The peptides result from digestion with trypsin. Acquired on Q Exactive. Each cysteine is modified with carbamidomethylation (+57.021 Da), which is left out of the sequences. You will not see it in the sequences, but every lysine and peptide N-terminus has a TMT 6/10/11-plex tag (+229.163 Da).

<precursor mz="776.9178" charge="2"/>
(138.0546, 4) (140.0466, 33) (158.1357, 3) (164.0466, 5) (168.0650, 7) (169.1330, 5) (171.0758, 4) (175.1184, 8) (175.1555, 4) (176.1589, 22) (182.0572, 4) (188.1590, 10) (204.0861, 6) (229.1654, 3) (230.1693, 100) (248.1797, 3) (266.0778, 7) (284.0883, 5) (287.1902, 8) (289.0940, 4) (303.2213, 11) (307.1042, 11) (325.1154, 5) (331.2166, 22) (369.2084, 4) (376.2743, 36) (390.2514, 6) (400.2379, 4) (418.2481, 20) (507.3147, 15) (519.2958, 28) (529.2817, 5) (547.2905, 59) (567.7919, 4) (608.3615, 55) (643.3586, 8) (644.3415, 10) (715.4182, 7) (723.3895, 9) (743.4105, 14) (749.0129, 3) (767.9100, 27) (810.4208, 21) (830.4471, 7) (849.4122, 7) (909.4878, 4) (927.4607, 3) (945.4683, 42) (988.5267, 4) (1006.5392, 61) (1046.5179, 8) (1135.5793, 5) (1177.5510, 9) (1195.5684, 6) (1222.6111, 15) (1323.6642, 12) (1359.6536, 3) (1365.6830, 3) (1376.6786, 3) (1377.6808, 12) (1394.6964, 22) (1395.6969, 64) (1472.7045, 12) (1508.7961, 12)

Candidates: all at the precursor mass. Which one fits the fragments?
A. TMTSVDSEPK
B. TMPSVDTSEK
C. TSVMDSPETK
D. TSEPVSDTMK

Answer: D
Matching b and y ions: 4 for A, 4 for B, 6 for C and 18 for D.

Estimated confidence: very strong
Fragment assignments: 230.1693 = tag ion, 303.2213 = a1, 331.2166 = b1, 376.2743 = y1, 390.2514 = a2, 400.2379 = b2-H2O, 418.2481 = b2, 507.3147 = y2, 519.2958 = a3, 529.2817 = b3-H2O, 547.2905 = b3, 608.3615 = y3, 644.3415 = b4, 715.4182 = a5, 723.3895 = y4, 743.4105 = b5, 767.9100 = precursor-H2O^2, 810.4208 = y5, 830.4471 = b6, 909.4878 = y6, 927.4607 = b7-H2O, 945.4683 = b7, 988.5267 = y7-H2O, 1006.5392 = y7, 1046.5179 = b8, 1135.5793 = y8, 1177.5510 = b9, 1222.6111 = y9